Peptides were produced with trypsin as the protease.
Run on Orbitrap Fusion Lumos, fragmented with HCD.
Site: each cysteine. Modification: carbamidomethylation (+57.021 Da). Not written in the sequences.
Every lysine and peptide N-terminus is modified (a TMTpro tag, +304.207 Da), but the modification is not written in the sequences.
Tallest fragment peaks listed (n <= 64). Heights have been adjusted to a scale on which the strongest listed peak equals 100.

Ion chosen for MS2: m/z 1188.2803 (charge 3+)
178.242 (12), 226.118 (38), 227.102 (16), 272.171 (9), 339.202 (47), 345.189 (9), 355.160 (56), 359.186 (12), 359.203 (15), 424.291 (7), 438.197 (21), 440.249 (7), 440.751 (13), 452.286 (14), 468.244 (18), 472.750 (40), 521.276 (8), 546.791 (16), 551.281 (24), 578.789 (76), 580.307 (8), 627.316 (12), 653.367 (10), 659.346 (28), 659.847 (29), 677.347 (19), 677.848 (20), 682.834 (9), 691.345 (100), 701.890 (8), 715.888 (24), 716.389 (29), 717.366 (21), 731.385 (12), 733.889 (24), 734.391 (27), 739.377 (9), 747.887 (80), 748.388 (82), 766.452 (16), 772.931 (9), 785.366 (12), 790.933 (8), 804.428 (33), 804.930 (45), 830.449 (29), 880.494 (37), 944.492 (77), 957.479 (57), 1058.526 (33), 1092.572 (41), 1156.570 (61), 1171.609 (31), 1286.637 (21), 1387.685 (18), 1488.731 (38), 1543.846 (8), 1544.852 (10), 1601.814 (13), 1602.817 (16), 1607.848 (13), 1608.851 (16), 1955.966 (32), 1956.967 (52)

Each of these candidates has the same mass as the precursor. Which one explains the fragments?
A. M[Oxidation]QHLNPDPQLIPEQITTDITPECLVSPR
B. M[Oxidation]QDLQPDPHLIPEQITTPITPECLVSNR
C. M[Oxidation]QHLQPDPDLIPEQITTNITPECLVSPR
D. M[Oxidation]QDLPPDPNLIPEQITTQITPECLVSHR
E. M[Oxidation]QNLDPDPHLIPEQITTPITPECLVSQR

M[Oxidation]QHLNPDPQLIPEQITTDITPECLVSPR, candidate A.

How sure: 99%
Ions assigned: 226.118: int. PQ; 227.102: int. PE; 272.171: y2; 339.202: int. PQL; 355.160: int. PEQ; 359.186: b3^2; 359.203: y3; 438.197: int. PDPQ; 452.286: int. PQLI; 468.244: int. IPEQ; 472.750: b5^2; 521.276: b6^2; 551.281: int. PDPQL; 578.789: b7^2; 580.307: b2; 627.316: b8^2; 653.367: b3-CH4SO; 682.834: b9-NH3^2; 691.345: b9^2; 717.366: b3; 731.385: y6; 739.377: b10-NH3^2; 747.887: b10^2; 748.388: b10^2 isotope; 766.452: b4-CH4SO; 804.428: b11^2; 804.930: b11^2 isotope; 830.449: b4; 880.494: b5-CH4SO; 944.492: b5; 957.479: y8; 1058.526: y9; 1092.572: b7-CH4SO; 1156.570: b7; 1171.609: y10; 1286.637: y11; 1387.685: y12; 1488.731: y13; 1543.846: b11-CH4SO; 1544.852: b11-CH4SO isotope; 1601.814: y14; 1602.817: b25^2; 1607.848: b11; 1608.851: b11 isotope; 1955.966: y17; 1956.967: y17 isotope